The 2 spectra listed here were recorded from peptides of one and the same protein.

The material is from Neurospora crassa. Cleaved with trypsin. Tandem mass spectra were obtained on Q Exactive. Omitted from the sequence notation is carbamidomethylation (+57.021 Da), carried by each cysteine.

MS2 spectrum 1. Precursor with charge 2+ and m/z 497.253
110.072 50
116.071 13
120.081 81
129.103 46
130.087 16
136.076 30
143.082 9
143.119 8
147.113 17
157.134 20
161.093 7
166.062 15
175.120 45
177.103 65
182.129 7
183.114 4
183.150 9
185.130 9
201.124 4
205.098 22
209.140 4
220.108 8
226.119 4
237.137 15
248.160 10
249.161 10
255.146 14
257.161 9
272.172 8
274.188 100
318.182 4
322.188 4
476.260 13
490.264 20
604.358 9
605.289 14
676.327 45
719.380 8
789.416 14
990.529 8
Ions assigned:
* 120.081 = Imm-F
* 157.134 = internal IA-CO
* 175.120 = y1
* 177.103 = a2
* 185.130 = internal IA
* 205.098 = b2
* 257.161 = y2-NH3
* 274.188 = y2
* 318.182 = b3
* 490.264 = y4
* 605.289 = b6
* 676.327 = y6
* 789.416 = y7
Peptide: GFIADTDVR
Estimated probability: 0.99

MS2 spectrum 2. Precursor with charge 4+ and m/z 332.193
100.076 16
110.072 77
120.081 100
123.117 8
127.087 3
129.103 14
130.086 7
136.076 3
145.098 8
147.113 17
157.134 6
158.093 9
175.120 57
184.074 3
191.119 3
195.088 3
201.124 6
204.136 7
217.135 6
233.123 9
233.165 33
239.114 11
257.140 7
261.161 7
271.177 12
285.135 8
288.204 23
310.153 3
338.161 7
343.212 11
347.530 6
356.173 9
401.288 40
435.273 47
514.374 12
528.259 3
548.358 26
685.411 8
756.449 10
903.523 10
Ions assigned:
* 110.072 = Imm-H
* 120.081 = Imm-F
* 157.134 = a2
* 158.093 = y1-NH3
* 175.120 = y1
* 233.165 = internal LF-CO
* 239.114 = internal TH
* 257.140 = internal HF-CO
* 261.161 = internal LF
* 271.177 = y2-NH3
* 285.135 = internal HF
* 288.204 = y2
* 310.153 = internal ATH
* 343.212 = y5(2+)
* 347.530 = y8(3+)
* 356.173 = internal HFA
* 435.273 = y3
* 548.358 = y4
* 685.411 = y5
* 756.449 = y6
* 903.523 = y7
Peptide: LATHFAHLFIR
Estimated probability: 0.99

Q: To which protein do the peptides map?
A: Glutamate--cysteine ligase (gcs-1, Q8X0X0).

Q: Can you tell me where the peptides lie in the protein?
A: GFIADTDVR (310-318), LATHFAHLFIR (392-402).

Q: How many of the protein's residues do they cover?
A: The peptides cover 20 of the 728 residues, i.e. 3%.